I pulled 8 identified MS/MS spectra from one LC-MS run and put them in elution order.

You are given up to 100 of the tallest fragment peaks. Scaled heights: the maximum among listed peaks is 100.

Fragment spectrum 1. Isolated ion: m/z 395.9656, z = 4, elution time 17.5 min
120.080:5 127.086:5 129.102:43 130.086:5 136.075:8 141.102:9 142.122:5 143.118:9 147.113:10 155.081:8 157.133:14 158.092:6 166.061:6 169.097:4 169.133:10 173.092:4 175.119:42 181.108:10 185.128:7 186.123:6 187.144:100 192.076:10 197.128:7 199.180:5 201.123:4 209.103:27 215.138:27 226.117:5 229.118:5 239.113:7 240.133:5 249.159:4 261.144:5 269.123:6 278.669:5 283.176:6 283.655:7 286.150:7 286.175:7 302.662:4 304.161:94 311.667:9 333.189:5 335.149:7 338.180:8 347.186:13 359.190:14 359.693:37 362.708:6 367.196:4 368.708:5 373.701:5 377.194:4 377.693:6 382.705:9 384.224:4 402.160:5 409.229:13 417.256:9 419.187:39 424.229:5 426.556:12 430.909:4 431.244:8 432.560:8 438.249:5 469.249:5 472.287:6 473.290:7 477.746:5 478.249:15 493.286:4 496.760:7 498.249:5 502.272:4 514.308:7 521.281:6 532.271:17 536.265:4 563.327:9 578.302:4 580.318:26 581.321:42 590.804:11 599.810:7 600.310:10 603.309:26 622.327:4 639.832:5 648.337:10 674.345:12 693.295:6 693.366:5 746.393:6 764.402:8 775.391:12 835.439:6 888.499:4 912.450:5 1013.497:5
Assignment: TIAPGKTHTAAIDER - 99%
Peak annotations: [(187.144, "a2"), (304.161, "y2"), (175.119, "y1"), (419.187, "y3"), (215.138, "b2"), (603.309, "y5"), (532.271, "y4"), (157.133, "IA-CO internal"), (674.345, "y6"), (775.391, "y7"), (590.804, "y11-H2O^2"), (648.337, "y12^2"), (600.310, "y11^2 13C"), (141.102, "AP-CO internal"), (432.560, "y12^3"), (155.081, "PG internal"), (185.128, "IA internal"), (286.175, "b3"), (239.113, "TH internal"), (197.128, "b2-H2O"), (599.810, "y11^2"), (286.150, "y2-H2O"), (283.176, "PGK internal"), (158.092, "y1-NH3"), (186.123, "GK internal"), (521.281, "PGKTH internal"), (402.160, "y3-NH3"), (912.450, "y8"), (1013.497, "y9"), (226.117, "APG internal"), (127.086, "PG-CO internal"), (498.249, "y9-H2O^2"), (229.118, "ID internal"), (424.229, "GKTH internal"), (622.327, "PGKTHT internal"), (201.123, "ID-CO internal"), (384.224, "PGKT internal"), (173.092, "TA internal"), (169.097, "AP internal")]

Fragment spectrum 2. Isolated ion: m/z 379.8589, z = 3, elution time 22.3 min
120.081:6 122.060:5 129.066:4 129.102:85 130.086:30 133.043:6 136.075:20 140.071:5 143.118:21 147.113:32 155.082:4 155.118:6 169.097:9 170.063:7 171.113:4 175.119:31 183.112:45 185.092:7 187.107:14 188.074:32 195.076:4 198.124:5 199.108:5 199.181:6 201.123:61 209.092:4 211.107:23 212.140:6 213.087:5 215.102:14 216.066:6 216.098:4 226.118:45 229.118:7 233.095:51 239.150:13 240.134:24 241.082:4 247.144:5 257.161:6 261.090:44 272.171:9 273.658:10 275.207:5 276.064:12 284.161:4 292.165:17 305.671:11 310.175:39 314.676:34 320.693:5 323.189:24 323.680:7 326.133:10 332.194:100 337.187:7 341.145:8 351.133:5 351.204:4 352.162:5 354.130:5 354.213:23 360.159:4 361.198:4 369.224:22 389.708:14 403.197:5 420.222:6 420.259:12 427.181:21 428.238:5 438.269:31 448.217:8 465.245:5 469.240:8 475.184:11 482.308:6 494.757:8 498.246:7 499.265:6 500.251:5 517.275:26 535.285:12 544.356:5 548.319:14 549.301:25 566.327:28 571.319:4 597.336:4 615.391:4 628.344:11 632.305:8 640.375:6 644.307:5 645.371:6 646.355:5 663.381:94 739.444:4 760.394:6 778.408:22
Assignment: MQ[+0.9840]VDPQKYK - 99%
Peak annotations: [(332.194, "y5^2"), (663.381, "y5"), (129.102, "y1-H2O"), (233.095, "a2"), (261.090, "b2"), (310.175, "y2"), (147.113, "y1"), (438.269, "y3"), (130.086, "y1-NH3"), (566.327, "y4"), (517.275, "PQKY internal"), (549.301, "y4-NH3"), (354.213, "PQK internal"), (778.408, "y6"), (136.075, "imm(Y)"), (292.165, "y2-H2O"), (389.708, "y6^2"), (548.319, "y4-H2O"), (420.259, "y3-H2O"), (475.184, "b4"), (341.145, "DPQ internal"), (469.240, "DPQK internal"), (494.757, "y8-H2O^2"), (323.680, "y5-NH3^2"), (760.394, "y6-H2O"), (420.222, "QKY internal"), (646.355, "y5-NH3"), (360.159, "b3")]

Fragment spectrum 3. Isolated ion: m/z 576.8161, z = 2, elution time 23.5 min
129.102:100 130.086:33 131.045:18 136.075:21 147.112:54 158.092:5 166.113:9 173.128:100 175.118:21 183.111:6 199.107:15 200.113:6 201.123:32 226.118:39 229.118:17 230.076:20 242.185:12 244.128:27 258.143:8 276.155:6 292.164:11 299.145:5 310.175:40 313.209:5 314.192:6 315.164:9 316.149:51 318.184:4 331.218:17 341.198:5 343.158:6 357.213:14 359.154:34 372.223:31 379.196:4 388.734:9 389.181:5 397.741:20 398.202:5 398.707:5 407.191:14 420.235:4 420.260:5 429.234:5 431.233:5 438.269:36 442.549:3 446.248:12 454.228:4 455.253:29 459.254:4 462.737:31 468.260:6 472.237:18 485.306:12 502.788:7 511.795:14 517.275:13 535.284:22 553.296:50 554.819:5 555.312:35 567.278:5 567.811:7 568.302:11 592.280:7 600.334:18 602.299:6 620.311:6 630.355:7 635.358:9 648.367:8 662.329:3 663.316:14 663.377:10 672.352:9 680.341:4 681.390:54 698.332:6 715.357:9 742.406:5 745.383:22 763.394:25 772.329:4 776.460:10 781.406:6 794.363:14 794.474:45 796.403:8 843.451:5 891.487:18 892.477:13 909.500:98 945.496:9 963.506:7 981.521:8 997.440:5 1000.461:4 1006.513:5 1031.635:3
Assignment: [+43.0058]-SIDLKDKYK - 99%
Peak annotations: [(129.102, "y1-H2O"), (909.500, "y7"), (681.390, "y5"), (147.112, "y1"), (553.296, "y4"), (794.474, "y6"), (310.175, "y2"), (226.118, "b2-H2O"), (438.269, "y3"), (359.154, "b3"), (130.086, "y1-NH3"), (201.123, "ID-CO internal"), (372.223, "KDK internal"), (455.253, "y7^2"), (244.128, "b2"), (535.284, "y4-H2O"), (136.075, "imm(Y)"), (397.741, "y6^2"), (472.237, "b4"), (891.487, "y7-H2O"), (600.334, "b5"), (131.045, "b1"), (229.118, "ID internal"), (357.213, "DLK internal"), (511.795, "y8^2"), (407.191, "DKY internal"), (892.477, "y7-NH3"), (242.185, "LK internal"), (485.306, "LKDK internal"), (446.248, "y7-H2O^2"), (568.302, "p-NH3^2"), (292.164, "y2-H2O"), (663.377, "y5-H2O"), (776.460, "y6-H2O"), (715.357, "b6"), (388.734, "y6-H2O^2"), (567.811, "p-H2O^2"), (502.788, "y8-H2O^2"), (698.332, "b6-NH3"), (341.198, "y5^2"), (843.451, "b7"), (420.260, "y3-H2O"), (1006.513, "b8"), (454.228, "b4-H2O")]

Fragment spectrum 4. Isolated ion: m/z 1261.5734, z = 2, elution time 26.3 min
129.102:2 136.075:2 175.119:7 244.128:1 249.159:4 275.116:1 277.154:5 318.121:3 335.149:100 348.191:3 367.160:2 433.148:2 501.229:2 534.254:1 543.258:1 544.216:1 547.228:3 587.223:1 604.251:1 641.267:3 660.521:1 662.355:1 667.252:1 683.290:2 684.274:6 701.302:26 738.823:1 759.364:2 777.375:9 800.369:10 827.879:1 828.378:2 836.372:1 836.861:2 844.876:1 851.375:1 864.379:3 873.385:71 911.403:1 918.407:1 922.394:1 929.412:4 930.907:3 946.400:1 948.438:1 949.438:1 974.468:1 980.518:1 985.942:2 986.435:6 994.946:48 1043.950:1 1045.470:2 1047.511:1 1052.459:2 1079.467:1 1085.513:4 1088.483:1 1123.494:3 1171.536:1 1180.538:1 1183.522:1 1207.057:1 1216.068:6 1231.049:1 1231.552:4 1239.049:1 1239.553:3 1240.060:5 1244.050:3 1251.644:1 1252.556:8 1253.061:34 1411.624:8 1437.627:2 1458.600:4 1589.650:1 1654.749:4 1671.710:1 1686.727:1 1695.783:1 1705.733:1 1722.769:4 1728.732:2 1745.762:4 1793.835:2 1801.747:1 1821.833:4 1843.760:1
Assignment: YLAADKDGNVTC[+57.0215]EREVPGPDC[+57.0215]R - 99%
Peak annotations: [(335.149, "y2"), (873.385, "y15^2"), (994.946, "y17^2"), (1253.061, "p-NH3^2"), (701.302, "y6"), (800.369, "y7"), (777.375, "b7"), (1252.556, "p-H2O^2"), (175.119, "y1"), (986.435, "y17-NH3^2"), (684.274, "y6-NH3"), (277.154, "b2"), (249.159, "a2"), (1745.762, "y15"), (929.412, "y8"), (1821.833, "b16"), (1458.600, "y12-NH3"), (1722.769, "b15"), (1085.513, "y9"), (1123.494, "y20^2"), (930.907, "y16^2"), (547.228, "y4"), (318.121, "y2-NH3"), (348.191, "b3"), (864.379, "y15-H2O^2"), (1052.459, "y18^2"), (759.364, "b7-H2O"), (1728.732, "y15-NH3"), (433.148, "y3-NH3"), (136.075, "imm(Y)"), (1793.835, "a16"), (985.942, "y17-H2O^2"), (683.290, "y6-H2O"), (367.160, "PGPD internal"), (1437.627, "b13"), (1043.950, "y18-NH3^2"), (949.438, "b9 13C"), (662.355, "b6"), (534.254, "b5"), (911.403, "y8-H2O"), (1079.467, "y19-NH3^2"), (604.251, "y5"), (948.438, "b9"), (1047.511, "b10"), (922.394, "y16-NH3^2"), (844.876, "y14^2"), (1671.710, "y14-NH3"), (587.223, "y5-NH3"), (244.128, "DK internal"), (1843.760, "y16-NH3"), (1705.733, "b15-NH3"), (1171.536, "y21-NH3^2")]

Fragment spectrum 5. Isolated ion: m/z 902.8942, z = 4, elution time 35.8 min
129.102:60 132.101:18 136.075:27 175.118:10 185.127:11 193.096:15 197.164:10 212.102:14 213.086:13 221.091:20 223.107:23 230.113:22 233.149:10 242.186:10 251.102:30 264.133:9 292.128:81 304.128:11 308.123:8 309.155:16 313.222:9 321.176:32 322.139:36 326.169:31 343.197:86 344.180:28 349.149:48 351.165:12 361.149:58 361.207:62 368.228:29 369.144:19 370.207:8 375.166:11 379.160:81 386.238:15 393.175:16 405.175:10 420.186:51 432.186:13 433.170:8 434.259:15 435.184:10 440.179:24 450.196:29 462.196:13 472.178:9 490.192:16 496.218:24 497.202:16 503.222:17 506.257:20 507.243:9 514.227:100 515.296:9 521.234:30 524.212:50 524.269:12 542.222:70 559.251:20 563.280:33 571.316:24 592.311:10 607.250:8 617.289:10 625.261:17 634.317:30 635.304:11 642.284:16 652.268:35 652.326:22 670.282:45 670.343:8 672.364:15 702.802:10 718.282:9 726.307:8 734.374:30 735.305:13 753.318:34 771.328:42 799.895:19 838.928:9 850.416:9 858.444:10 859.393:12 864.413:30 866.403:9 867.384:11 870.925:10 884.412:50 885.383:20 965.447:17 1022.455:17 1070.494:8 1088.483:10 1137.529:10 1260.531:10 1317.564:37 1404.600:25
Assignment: KIALESEGRPEEQMESDNC[+57.0215]SGGDDDWTHLSSK at M+1 - 85%; else KIALESEGRPEEQMESDN[+0.9840]C[+57.0215]SGGDDDWTHLSSK - 5%
The 1 Da shift has two readings: isotope or deamidation.
Peak annotations (best match): [(361.207, "b10^3"), (129.102, "y1-H2O"), (1317.564, "y12"), (321.176, "y3"), (734.374, "b13^2"), (864.413, "b15^2"), (1404.600, "y13"), (571.316, "y5"), (799.895, "b14^2"), (965.447, "b17^2"), (1022.455, "b18^2"), (672.364, "y6"), (434.259, "y4"), (1260.531, "y11"), (1088.483, "y9"), (858.444, "y7"), (242.186, "b2"), (702.802, "y13^2"), (313.222, "b3"), (1070.494, "y9-H2O"), (670.343, "b12^2")]

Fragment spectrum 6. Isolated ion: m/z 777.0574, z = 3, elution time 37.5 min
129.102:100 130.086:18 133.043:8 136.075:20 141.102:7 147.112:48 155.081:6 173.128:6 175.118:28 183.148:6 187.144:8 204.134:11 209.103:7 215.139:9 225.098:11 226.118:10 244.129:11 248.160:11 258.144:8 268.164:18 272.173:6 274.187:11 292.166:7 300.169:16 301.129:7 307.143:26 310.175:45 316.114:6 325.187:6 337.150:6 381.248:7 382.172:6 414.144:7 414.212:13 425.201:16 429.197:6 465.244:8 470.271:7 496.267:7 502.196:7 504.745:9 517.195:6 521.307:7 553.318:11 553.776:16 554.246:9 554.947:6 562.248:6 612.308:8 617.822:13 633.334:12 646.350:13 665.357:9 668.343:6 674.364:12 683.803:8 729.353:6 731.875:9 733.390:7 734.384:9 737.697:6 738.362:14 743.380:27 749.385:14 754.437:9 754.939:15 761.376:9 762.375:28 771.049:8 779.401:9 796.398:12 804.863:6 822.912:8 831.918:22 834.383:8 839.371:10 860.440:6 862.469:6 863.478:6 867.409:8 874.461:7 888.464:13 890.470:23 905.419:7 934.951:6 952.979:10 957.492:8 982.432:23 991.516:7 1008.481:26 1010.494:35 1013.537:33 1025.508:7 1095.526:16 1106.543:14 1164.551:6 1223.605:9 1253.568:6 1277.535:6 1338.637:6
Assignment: RAELYEKTDKLDEALEDYK - 99%
Peak annotations: [(129.102, "y1-H2O"), (147.112, "y1"), (310.175, "y2"), (1010.494, "b17^2"), (762.375, "b6"), (890.470, "b7"), (982.432, "y8"), (831.918, "b14^2"), (136.075, "imm(Y)"), (130.086, "y1-NH3"), (553.776, "b9^2"), (425.201, "y3"), (1106.543, "b9"), (738.362, "y6"), (888.464, "b15^2"), (617.822, "b10^2"), (674.364, "b11^2"), (633.334, "b5"), (796.398, "b13^2"), (244.129, "DK internal"), (952.979, "b16^2"), (734.384, "a6"), (554.246, "y4"), (665.357, "b11-H2O^2"), (731.875, "b12^2"), (1223.605, "y10"), (822.912, "b14-H2O^2"), (867.409, "y7"), (771.049, "p-H2O^3"), (612.308, "y10^2"), (258.144, "EK internal"), (496.267, "b8^2"), (292.166, "y2-H2O"), (991.516, "b8"), (470.271, "b4"), (429.197, "LDEA internal"), (1338.637, "y11"), (316.114, "DEA internal")]

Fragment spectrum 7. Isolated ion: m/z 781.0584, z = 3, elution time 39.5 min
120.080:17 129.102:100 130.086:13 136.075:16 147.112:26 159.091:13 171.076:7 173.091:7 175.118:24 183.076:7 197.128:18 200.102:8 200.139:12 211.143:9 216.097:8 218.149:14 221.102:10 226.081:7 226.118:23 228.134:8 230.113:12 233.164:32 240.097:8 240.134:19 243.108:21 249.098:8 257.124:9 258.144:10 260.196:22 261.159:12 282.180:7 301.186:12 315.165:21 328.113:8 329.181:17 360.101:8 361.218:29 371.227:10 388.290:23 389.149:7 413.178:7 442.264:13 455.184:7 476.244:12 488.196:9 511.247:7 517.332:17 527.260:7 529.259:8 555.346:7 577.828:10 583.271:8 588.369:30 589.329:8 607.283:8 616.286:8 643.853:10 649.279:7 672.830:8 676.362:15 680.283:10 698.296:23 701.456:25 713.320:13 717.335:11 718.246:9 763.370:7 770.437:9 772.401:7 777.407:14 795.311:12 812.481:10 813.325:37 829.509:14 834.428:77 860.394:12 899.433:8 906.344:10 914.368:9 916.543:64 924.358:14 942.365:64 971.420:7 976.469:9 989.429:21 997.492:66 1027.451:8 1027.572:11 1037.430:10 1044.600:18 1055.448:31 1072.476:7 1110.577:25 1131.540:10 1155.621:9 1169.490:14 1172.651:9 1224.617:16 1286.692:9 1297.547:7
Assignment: [-17.0265]-QLDDKDDEINQQSQLAEKLK - 99%
Peak annotations: [(129.102, "y1-H2O"), (916.543, "y8"), (942.365, "b8"), (813.325, "b7"), (1055.448, "b9"), (588.369, "y5"), (147.112, "y1"), (701.456, "y6"), (388.290, "y3"), (698.296, "b6"), (260.196, "y2"), (1044.600, "y9"), (197.128, "a2"), (517.332, "y4"), (329.181, "SQL internal"), (829.509, "y7"), (924.358, "b8-H2O"), (1169.490, "b10"), (130.086, "y1-NH3"), (442.264, "LAEK internal"), (795.311, "b7-H2O"), (1027.572, "y9-NH3"), (577.828, "y10-H2O^2"), (371.227, "EKL internal"), (812.481, "y7-NH3"), (680.283, "b6-H2O"), (1037.430, "b9-H2O"), (643.853, "y11^2"), (488.196, "KDDE internal"), (1172.651, "y10"), (914.368, "a8"), (1286.692, "y11"), (360.101, "DDE internal"), (583.271, "b5"), (1027.451, "a9"), (649.279, "b11^2"), (1297.547, "b11")]

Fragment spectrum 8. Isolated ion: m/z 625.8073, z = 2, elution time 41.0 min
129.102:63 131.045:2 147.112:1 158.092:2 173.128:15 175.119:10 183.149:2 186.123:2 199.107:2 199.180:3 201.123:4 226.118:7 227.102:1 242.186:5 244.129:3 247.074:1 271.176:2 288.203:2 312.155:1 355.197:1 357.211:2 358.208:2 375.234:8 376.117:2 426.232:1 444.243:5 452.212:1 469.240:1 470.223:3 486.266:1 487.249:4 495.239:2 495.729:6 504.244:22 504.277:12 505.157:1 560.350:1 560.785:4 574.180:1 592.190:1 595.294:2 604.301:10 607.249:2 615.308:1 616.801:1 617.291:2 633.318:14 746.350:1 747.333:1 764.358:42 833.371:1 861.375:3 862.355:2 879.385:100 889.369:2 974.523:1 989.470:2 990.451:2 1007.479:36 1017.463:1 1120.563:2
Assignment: [+43.0058]-SLKDMEESIR - 99%
Peak annotations: [(879.385, "y7"), (764.358, "y6"), (1007.479, "y8"), (504.244, "y8^2"), (173.128, "SI-CO internal"), (633.318, "y5"), (504.277, "y4"), (175.119, "y1"), (375.234, "y3"), (226.118, "b2-H2O"), (495.729, "y8-NH3^2"), (242.186, "LK internal"), (487.249, "b4"), (560.785, "y9^2"), (201.123, "SI internal"), (470.223, "b4-NH3"), (244.129, "b2"), (861.375, "y7-H2O"), (862.355, "y7-NH3"), (989.470, "y8-H2O"), (990.451, "y8-NH3"), (1120.563, "y9"), (288.203, "y2"), (358.208, "y3-NH3"), (271.176, "y2-NH3"), (617.291, "p-NH3^2"), (158.092, "y1-NH3"), (131.045, "b1"), (357.211, "LKD internal"), (495.239, "y8-H2O^2"), (376.117, "DME internal"), (615.308, "y5-H2O"), (746.350, "y6-H2O"), (505.157, "DMEE internal"), (469.240, "b4-H2O"), (616.801, "p-H2O^2"), (355.197, "b3-NH3"), (486.266, "y4-H2O"), (747.333, "b6"), (247.074, "DM internal")]

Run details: organism=Homo sapiens. Experimental condition: clinical group: histologically normal; time: fetal; material: testis; extract: basic reversed-phase peptide fractionation; method: basic reversed-phase fractionation, LTQ Orbitrap Elite; fraction: 29. The digesting enzyme was trypsin. Fragment ions were generated by HCD.